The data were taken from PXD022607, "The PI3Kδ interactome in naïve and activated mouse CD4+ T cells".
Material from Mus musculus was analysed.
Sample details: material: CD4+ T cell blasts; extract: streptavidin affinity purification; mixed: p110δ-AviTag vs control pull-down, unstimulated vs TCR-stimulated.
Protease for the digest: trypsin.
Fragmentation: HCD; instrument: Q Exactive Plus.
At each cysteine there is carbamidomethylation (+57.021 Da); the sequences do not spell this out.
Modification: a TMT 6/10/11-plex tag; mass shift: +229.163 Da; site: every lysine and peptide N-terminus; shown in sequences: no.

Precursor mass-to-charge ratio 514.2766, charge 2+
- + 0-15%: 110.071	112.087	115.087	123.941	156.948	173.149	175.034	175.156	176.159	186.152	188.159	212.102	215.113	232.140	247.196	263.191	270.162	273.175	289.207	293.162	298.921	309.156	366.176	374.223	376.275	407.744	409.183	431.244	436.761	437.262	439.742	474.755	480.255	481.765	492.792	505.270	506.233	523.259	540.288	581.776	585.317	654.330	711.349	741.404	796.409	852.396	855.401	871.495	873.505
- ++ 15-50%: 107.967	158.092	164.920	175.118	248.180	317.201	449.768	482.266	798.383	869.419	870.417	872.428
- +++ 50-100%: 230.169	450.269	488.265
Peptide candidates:
1. SGGGPPNGR - 0.99
Precursor mass error: -2.2 ppm
Bond coverage: 7 of 8
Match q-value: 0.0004
Source protein: Serine/threonine-protein phosphatase 1 regulatory subunit 10 (Ppp1r10, Q80W00)
Residues: 729-737
Measured neutral mass: 1026.539 Da
Residues whose order the peaks leave open: P6-N7
Fragment assignments:
175.118: y1
232.140: y2
540.288: y5
654.330: y7
711.349: y8
317.201: b1
374.223: b2
431.244: b3
488.265: b4
585.317: b5
796.409: b7
158.092: y1-NH3
215.113: y2-NH3
523.259: y5-NH3
289.207: a1
505.270: precursor-H2O++
212.102: internal-GGP
309.156: internal-PPN
366.176: internal-GPPN
112.087: immonium R-NH3
230.169: tag ion